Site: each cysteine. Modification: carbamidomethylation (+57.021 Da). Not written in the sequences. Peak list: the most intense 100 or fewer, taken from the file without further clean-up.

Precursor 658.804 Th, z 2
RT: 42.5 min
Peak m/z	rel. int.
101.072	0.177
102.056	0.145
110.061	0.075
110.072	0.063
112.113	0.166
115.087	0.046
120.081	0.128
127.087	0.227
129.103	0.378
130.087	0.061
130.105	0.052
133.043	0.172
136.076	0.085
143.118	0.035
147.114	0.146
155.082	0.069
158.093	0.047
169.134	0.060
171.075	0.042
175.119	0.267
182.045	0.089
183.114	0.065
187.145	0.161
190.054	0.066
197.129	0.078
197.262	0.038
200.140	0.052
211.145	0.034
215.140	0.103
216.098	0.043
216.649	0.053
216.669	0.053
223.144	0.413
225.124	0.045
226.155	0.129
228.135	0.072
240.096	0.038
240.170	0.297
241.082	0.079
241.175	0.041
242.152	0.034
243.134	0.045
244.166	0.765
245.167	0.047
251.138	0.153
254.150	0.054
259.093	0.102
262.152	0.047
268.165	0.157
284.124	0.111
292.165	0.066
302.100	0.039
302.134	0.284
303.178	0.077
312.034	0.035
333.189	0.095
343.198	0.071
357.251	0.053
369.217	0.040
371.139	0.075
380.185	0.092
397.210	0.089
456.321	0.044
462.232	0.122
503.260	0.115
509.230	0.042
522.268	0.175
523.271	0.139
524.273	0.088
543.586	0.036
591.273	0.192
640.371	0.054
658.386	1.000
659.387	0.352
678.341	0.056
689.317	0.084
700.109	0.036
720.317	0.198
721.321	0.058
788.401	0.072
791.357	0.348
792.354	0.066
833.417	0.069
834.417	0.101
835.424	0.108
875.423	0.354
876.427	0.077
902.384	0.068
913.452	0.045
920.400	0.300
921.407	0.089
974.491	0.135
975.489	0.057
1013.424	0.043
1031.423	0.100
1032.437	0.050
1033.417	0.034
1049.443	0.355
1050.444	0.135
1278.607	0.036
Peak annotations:
175.119: y1 +R
262.152: y2 +S
333.189: y3 +A
462.232: y4 +E
591.273: y5 +E
720.317: y6 +E
791.357: y7 +A
920.400: y8 +E
1049.443: y9 +E
155.082: b1 +(+26)-Q
268.165: b2 +L
397.210: b3 +E
158.093: y1-17
902.384: y8-18
1031.423: y9-18
251.138: b2-17
380.185: b3-17
509.230: b4-17
127.087: a1
240.170: a2
369.217: a3
101.072: imm. Q
102.056: imm. E
241.175: a2 isotope
721.321: y6 isotope
792.354: y7 isotope
921.407: y8 isotope
1050.444: y9 isotope
Peptide: (+26)-QLEEAEEEASR
Match probability: 80%
Also possible: none close
Measured neutral mass: 1315.593 Da

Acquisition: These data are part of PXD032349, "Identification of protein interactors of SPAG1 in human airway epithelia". Organism(s): Homo sapiens. Digestion of the proteins employed trypsin. The peptide ions were fragmented by HCD; the mass spectrometer was Q Exactive HF.